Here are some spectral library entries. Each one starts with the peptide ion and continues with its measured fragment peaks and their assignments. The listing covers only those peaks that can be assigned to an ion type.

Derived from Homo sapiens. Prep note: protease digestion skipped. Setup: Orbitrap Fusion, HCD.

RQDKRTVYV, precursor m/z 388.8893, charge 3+
84.080,10 <Imm-K-NH3> / 112.087,11 <Imm-R-NH3> / 118.086,43 <y1+> / 136.075,100 <Imm-Y> / 281.150,10 <y2+>
285.167,10 <b2+> / 342.698,14 <b5++> / 383.168,12 <b3-NH3+> / 383.234,15 <y6++> / 384.217,9 <b6-H2O++>
393.225,12 <b6++> / 400.194,85 <b3+> / 442.758,37 <b7++> / 524.289,81 <b8++> / 528.289,9 <b4+>
Chance of being right: 0.99

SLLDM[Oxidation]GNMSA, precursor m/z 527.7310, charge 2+
86.096,100 <Imm-L/I> / 87.055,8 <Imm-N> / 90.055,18 <y1+> / 104.053,24 <Imm-M> / 159.076,7 <y2-H2O+>
173.128,90 <a2+> / 177.087,69 <y2+> / 199.181,12 <internal LL-CO> / 201.124,45 <b2+> / 227.176,7 <internal LL>
263.070,11 <internal DM[Oxidation]> / 308.128,7 <y3+> / 314.208,10 <b3+> / 319.108,8 <internal M[Oxidation]GN> / 429.235,7 <b4+>
434.134,7 <internal DM[Oxidation]GN> / 479.192,6 <y5+> / 518.726,18 <parent-H2O++> / 519.221,19 <parent-NH3++> / 576.271,8 <b5+>
730.309,6 <b7-NH3+> / 741.254,9 <y7+> / 747.335,34 <b7+> / 814.376,6 <b8-CH4SO+> / 854.339,6 <y8+>
860.365,10 <b8-H2O+> / 861.351,9 <b8-NH3+> / 878.375,55 <b8+> / 948.387,6 <b9-NH3+> / 965.408,8 <b9+>
Chance of being right: 0.99

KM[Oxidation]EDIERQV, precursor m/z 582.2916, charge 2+
84.044,4 <Imm-E-H2O> / 84.080,73 <Imm-K-NH3> / 86.096,6 <Imm-L/I> / 101.107,5 <a1+> / 212.139,17 <b2-CH4SO+>
228.134,6 <y2-H2O+> / 229.118,5 <y2-NH3+> / 276.137,8 <b2+> / 385.218,7 <y3-NH3+> / 392.111,5 <internal M[Oxidation]ED>
399.235,4 <internal IER> / 402.246,18 <y3+> / 405.178,4 <b3+> / 456.209,3 <b4-CH4SO+> / 520.207,4 <b4+>
523.750,4 <b8++> / 531.289,10 <y4+> / 550.290,100 <parent-CH4SO++> / 573.287,9 <parent-H2O++> / 573.777,26 <parent-NH3++>
644.372,41 <y5+> / 759.399,24 <y6+> / 870.432,7 <y7-H2O+> / 888.441,65 <y7+> / 971.479,65 <y8-CH4SO+>
1035.477,42 <y8+>
Chance of being right: 0.99

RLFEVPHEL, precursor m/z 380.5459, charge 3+
84.044,12 <Imm-E-H2O> / 86.096,4 <Imm-L/I> / 102.055,15 <Imm-E> / 110.071,26 <Imm-H> / 112.087,6 <Imm-R-NH3>
120.081,27 <Imm-F> / 132.102,1 <y1+> / 197.129,1 <internal VP> / 207.125,8 <internal PH-CO> / 235.120,57 <internal PH>
239.114,4 <internal HE-CO> / 242.198,10 <a2+> / 243.135,3 <y2-H2O+> / 248.132,7 <y4++> / 249.099,3 <internal HE-H2O>
249.124,2 <internal FE-CO> / 253.167,5 <b2-NH3+> / 267.110,10 <internal HE> / 270.193,17 <b2+> / 273.656,3 <b4++>
277.119,2 <internal FE> / 297.667,1 <y5++> / 334.188,1 <internal VPH> / 364.163,9 <internal PHE> / 389.267,16 <a3+>
398.205,15 <y3+> / 399.252,2 <b3-H2O+> / 400.236,2 <b3-NH3+> / 417.262,30 <b3+> / 477.247,6 <y4-H2O+>
495.258,65 <y4+> / 518.310,28 <a4+> / 529.279,2 <b4-NH3+> / 546.305,100 <b4+> / 594.326,5 <y5+>
617.378,1 <a5+> / 645.373,4 <b5+> / 705.357,1 <y6-H2O+> / 723.368,1 <y6+>
Chance of being right: 0.99

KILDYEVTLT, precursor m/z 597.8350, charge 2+
86.096,100 <Imm-L/I> / 102.055,15 <y1-H2O+> / 120.065,36 <y1+> / 136.075,26 <Imm-Y> / 173.128,12 <internal VT-CO>
183.112,11 <internal VT-H2O> / 201.122,9 <internal VT> / 215.139,24 <y2-H2O+> / 229.118,9 <internal LD> / 233.149,26 <y2+>
293.114,9 <internal YE> / 316.186,7 <y3-H2O+> / 334.198,8 <y3+> / 355.270,10 <b3+> / 392.179,9 <internal LDY>
470.298,13 <b4+> / 472.758,28 <b8-H2O++> / 481.764,19 <b8++> / 529.300,71 <b9-H2O++> / 538.305,23 <b9++>
588.829,86 <parent-H2O++> / 633.358,13 <b5+> / 762.403,29 <b6+> / 861.472,38 <b7+> / 944.507,37 <b8-H2O+>
962.519,70 <b8+> / 1057.595,9 <b9-H2O+> / 1075.601,37 <b9+>
Chance of being right: 0.99